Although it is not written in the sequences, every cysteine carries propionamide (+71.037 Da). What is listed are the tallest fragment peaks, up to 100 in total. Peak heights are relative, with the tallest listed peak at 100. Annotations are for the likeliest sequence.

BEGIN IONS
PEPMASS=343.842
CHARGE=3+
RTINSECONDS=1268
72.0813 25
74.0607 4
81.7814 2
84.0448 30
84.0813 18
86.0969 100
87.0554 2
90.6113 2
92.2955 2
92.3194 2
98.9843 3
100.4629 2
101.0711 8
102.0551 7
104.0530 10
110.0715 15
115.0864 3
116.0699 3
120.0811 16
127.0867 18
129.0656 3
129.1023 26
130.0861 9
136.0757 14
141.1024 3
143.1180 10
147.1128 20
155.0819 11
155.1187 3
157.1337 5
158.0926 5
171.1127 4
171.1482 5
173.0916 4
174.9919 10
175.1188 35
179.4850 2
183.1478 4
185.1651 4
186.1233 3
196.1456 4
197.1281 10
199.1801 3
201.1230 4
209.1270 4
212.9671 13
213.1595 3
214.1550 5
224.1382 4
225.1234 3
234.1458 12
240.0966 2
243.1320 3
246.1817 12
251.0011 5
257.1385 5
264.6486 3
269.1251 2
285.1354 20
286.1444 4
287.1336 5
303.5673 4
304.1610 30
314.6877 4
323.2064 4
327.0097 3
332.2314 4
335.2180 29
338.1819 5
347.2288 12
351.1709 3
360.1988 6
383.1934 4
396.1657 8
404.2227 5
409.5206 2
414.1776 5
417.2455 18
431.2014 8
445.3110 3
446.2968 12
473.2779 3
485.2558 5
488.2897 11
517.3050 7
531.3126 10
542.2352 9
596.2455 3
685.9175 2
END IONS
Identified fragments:
175.1188  y1 +R
304.1610  y2 +E
417.2455  y3 +I
209.1270  y3²⁺
285.1354  b2 +HF
414.1776  b3 +E
542.2352  b4 +Q
158.0926  y1-NH3
287.1336  y2-NH3
396.1657  b3-H2O
596.2455  b5-NH3
257.1385  a2
84.0448  immonium E-H2O
86.0969  immonium L/I
101.0711  immonium Q
102.0551  immonium E
110.0715  immonium H
120.0811  immonium F
First choice: HFEQAIER
ID confidence: secure, 98%
Other contenders: n/a
Mods: none
Measured neutral mass: 1028.504 Da

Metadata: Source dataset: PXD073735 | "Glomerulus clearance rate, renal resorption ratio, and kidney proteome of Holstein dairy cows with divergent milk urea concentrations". The sample is from Bos taurus. Digested with trypsin. These spectra were measured on Q Exactive HF.